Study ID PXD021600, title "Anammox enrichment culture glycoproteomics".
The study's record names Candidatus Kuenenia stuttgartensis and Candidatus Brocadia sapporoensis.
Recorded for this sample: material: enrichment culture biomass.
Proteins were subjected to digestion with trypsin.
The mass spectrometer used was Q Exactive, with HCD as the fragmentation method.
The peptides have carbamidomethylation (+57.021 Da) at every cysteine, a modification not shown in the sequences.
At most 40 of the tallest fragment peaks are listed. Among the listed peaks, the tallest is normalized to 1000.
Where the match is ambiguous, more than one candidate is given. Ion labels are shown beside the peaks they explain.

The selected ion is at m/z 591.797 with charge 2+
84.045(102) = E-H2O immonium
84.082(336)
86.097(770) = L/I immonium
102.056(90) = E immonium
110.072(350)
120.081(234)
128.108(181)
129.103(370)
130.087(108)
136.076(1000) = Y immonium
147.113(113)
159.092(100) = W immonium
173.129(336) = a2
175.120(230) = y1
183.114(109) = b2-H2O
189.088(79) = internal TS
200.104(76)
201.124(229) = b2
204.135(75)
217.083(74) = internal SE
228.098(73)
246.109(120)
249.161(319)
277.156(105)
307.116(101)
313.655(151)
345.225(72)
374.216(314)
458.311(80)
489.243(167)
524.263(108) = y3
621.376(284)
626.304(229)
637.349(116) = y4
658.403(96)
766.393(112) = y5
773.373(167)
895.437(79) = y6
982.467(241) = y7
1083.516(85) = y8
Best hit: VTSEELWYR (confidence 99%)
Modified residues: none
Formula: C54H79N13O17
Theoretical neutral mass: 1181.5717 Da
Cleavages seen: 7 of 8
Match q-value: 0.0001
Protein: Peptidyl-prolyl cis-trans isomerase ppiD (ppiD, Q1Q206)
Residues: 159-167
Species: Kuenenia stuttgartiensis